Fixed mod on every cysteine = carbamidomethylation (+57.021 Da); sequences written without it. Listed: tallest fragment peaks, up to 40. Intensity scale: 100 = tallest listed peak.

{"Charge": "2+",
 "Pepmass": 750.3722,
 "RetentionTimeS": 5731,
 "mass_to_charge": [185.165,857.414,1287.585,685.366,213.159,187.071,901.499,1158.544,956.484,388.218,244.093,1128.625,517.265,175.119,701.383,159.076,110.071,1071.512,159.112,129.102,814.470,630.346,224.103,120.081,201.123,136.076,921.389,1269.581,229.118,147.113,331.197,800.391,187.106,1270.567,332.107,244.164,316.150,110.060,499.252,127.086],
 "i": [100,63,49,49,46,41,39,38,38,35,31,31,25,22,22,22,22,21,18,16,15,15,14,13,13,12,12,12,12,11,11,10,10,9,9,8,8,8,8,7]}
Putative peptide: IVESDVGDSFYIR, confident, 99%
PTMs: none
Elemental formula: C67H102N16O23
Monoisotopic mass: 1498.7304 Da
Backbone bonds with an ion: 8 of 12
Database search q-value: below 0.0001
Protein match: Tight junction protein 1 (Tjp1, P39447)
Taxon: Mus musculus
Measured neutral mass: 1498.730 Da
Residues the ladder does not order: I1-V2, S9-I12
Peaks accounted for:
  185.165 a2
  857.414 y7
  1287.585 y11
  685.366 y5
  213.159 b2
  1158.544 y10
  956.484 y8
  175.119 y1
  1071.512 y9
  120.081 imm F
  201.123 internal VE-CO
  136.076 imm Y
  1269.581 y11-H2O
  229.118 internal VE
  800.391 y6
  1270.567 y11-NH3
  332.107 internal ESD
  316.150 internal VES
Likely also present: DAGEGGLSLAIEGPSK/2 at m/z 750.88, with y1 147.113, b2 187.071, b3 244.093, y3 331.197, y4 388.218, y5 517.265, y6 630.346, y7 701.383, y8 814.470, y9 901.499, y12 1128.625

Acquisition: Sample species: Mus musculus. Protease for the digest: trypsin. Acquired on Orbitrap Exploris 480 with HCD.